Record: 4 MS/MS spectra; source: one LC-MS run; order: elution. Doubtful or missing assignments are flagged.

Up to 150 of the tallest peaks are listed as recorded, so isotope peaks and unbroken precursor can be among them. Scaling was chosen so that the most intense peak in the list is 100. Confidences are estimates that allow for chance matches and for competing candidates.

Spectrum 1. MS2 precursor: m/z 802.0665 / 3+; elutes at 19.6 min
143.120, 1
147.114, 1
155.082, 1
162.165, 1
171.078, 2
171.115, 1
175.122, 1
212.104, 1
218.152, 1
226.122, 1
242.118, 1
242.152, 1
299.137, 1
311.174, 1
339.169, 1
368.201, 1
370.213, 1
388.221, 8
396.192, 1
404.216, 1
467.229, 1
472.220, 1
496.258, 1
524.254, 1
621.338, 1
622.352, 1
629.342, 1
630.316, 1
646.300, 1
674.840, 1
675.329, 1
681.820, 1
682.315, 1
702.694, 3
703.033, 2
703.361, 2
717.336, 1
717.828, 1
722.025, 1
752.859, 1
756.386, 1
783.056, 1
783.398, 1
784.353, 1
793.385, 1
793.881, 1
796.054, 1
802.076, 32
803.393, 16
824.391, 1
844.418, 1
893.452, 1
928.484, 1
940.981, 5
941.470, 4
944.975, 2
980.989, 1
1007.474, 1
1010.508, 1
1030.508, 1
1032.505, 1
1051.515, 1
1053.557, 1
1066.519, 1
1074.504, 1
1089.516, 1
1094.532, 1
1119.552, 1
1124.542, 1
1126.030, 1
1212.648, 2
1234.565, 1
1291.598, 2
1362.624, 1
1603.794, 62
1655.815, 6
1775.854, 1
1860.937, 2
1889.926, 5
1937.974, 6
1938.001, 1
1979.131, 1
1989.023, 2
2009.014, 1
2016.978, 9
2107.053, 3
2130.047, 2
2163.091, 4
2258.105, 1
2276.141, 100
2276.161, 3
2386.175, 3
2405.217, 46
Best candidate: GSPGPAGPKGSP[+15.9949]GEAGRP[+15.9949]GEAGLP[+15.9949]GAK
Match confidence: 0.35
Marked peaks: precursor+++ = 802.076, b23 = 2016.978, y4 = 388.221, y18 = 1655.815, y21 = 1937.974, y20++ = 940.981, y24 = 2163.091, y13 = 1212.648, b24 = 2130.047, precursor-H2O+++ = 796.054, y16++ = 756.386, b5 = 396.192, y1 = 147.114, b7 = 524.254, y22 = 2009.014, b26 = 2258.105, b20 = 1775.854, y10 = 928.484, y23++ = 1053.557, b4 = 299.137, b3 = 242.118, b11 = 893.452, y4-H2O = 370.213, b6 = 467.229, y2 = 218.152, a7 = 496.258

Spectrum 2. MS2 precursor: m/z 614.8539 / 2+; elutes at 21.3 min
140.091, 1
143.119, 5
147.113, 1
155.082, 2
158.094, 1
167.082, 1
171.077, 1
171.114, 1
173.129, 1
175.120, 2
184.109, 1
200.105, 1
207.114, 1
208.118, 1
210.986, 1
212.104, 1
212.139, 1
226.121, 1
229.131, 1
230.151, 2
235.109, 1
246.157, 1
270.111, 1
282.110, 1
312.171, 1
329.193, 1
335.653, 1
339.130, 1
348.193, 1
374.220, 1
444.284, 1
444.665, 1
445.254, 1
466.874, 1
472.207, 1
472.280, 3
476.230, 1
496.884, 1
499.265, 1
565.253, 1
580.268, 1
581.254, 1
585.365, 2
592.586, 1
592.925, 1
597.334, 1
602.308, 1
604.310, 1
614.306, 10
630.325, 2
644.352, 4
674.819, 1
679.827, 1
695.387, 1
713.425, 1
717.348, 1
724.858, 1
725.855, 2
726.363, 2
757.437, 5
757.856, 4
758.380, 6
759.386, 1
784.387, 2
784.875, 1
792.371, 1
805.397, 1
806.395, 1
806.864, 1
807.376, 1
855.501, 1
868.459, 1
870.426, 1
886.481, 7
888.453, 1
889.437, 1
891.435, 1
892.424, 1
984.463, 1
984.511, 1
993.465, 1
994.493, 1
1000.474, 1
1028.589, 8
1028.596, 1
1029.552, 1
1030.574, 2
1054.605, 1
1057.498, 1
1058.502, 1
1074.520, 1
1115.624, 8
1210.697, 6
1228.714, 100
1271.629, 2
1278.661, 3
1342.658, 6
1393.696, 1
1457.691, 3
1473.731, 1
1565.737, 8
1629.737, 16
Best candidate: LSK[+14.0157]ELQAAQAR
Match confidence: 0.90
Chemical formula: C52H93N17O17; Theoretical neutral mass: 1227.6935 Da; Backbone bonds with an ion: 10 of 10; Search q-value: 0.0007; Protein's organism: Homo sapiens; Residues whose order the peaks leave open: none
Marked peaks: precursor = 1228.714, y10 = 1115.624, y9 = 1028.589, y8 = 886.481, y7 = 757.437, y6 = 644.352, b4 = 472.280, y1 = 175.120, b5 = 585.365, b6 = 713.425, y4 = 445.254, a4 = 444.284, y1-NH3 = 158.094, b8 = 855.501, y2-NH3 = 229.131, y3 = 374.220, y2 = 246.157, b10 = 1054.605, a2 = 173.129, y5-NH3 = 499.265

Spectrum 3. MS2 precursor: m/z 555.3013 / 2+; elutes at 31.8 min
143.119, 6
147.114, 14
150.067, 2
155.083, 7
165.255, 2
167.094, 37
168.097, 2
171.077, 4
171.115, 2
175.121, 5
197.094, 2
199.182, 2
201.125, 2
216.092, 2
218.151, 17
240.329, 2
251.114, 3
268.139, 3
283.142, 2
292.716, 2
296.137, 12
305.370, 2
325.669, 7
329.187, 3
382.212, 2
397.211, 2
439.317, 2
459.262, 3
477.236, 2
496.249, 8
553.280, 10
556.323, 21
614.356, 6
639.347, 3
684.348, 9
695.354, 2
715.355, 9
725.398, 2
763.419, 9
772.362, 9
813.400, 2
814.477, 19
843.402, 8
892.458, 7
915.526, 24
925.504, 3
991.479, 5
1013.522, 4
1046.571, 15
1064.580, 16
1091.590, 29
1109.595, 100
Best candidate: H[+57.0215]TSLGPLEAK
Match confidence: 0.65
Alternatives: [+57.0215]-HTSLGPLEAK, probability 0.25
The peaks do not settle the modification site.
Protein's organism: Homo sapiens
Marked peaks, assuming the first: a1 = 167.094, y9 = 915.526, y8 = 814.477, y2 = 218.151, y1 = 147.114, b2 = 296.137, b5 = 553.280, b7 = 763.419, b4 = 496.249, b8 = 892.458, internal GP = 155.083, b6++ = 325.669, y6 = 614.356, internal LG-CO = 143.119, a2 = 268.139, y3-H2O = 329.187, internal GPLE = 397.211, b7++ = 382.212, internal LG = 171.115, y2-NH3 = 201.125, a1 13C = 168.097

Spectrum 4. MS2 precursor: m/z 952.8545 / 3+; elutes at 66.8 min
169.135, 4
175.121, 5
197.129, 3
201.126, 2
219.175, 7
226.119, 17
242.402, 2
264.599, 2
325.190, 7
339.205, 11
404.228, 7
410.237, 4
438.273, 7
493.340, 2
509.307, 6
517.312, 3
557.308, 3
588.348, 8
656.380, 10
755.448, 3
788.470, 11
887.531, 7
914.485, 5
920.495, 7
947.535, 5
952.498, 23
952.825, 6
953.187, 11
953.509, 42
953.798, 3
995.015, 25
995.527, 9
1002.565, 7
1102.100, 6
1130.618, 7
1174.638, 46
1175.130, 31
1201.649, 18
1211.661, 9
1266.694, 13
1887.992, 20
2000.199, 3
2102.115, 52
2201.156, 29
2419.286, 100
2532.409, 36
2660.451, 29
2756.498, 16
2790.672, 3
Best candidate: VPQIAFVITGGK[+14.0157]SVEDAQDVSLALTQR
Match confidence: 0.60
Alternatives: VPQIAFVITGGKSVE[+14.0157]DAQDVSLALTQR, probability 0.15; VPQIAFVITGGKSVED[+14.0157]AQDVSLALTQR, probability 0.10
The peaks do not settle the modification site.
Protein's organism: Homo sapiens
Marked peaks, assuming the first: y23 = 2419.286, y20 = 2102.115, y22++ = 1174.638, y24 = 2532.409, y22++ 13C = 1175.130, y21 = 2201.156, y25 = 2660.451, y19++ = 995.015, y18 = 1887.992, y11 = 1201.649, internal PQ = 226.119, y24++ = 1266.694, internal PQI = 339.205, y7 = 788.470, b6 = 656.380, y5 = 588.348, b3 = 325.190, y8 = 887.531, y9 = 1002.565, y3 = 404.228, b4 = 438.273, y10 = 1130.618, b5 = 509.307, y1 = 175.121, a2 = 169.135, b2 = 197.129, b7 = 755.448, y4 = 517.312, y10-NH3++ = 557.308, internal SL = 201.126

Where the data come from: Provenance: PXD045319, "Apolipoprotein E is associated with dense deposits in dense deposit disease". Derived from Homo sapiens. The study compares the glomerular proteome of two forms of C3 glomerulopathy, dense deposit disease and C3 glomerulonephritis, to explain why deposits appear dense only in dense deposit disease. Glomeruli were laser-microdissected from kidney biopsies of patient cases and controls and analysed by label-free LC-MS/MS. Conditions of this sample: material: laser-microdissected glomeruli (FFPE kidney biopsy); clinical group: dense deposit disease. Enzymatic digestion was performed using trypsin.